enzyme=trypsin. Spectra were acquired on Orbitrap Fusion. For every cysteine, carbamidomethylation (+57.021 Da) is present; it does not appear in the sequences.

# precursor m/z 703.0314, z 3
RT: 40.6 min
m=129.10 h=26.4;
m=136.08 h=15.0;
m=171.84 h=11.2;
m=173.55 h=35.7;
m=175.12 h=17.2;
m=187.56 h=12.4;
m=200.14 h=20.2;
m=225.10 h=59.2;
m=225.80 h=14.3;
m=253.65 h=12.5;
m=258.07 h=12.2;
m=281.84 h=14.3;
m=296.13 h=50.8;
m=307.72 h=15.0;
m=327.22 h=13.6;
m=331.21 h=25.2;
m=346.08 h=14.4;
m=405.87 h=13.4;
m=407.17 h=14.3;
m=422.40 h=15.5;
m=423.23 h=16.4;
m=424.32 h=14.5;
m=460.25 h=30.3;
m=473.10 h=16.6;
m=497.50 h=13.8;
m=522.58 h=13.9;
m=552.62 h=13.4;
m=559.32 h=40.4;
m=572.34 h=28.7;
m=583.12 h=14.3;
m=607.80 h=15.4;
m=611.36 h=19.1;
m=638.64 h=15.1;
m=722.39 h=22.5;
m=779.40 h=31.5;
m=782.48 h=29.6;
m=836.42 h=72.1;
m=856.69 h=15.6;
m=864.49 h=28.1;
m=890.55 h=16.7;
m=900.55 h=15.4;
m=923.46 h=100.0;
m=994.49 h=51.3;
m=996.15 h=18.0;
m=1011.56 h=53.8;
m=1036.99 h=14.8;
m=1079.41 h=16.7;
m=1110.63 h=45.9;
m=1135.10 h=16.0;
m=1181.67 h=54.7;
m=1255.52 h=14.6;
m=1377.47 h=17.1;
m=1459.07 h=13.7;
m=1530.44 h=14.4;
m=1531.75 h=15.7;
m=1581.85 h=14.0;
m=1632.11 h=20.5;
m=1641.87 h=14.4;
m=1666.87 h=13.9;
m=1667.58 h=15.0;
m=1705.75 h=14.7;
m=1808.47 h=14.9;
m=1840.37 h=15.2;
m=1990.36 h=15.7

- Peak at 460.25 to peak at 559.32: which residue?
  Between the peaks lies a gap of 99.07, matching valine (V), for which the residue mass is 99.07.

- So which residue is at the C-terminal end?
  Residue: arginine (R).

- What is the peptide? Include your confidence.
  AKTGLTPLMEAASGGYVEVGR (almost certain, 99%)

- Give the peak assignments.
  - y9, 923.46
- y8, 836.42
- y10, 994.49
- y5, 559.32
- y7, 779.40
- y4, 460.25
- b8, 782.48
- b6, 572.34
- y3, 331.21
- y6, 722.39
- b2, 200.14
- y1, 175.12
- b16-NH3, 1531.75
- Y immonium, 136.08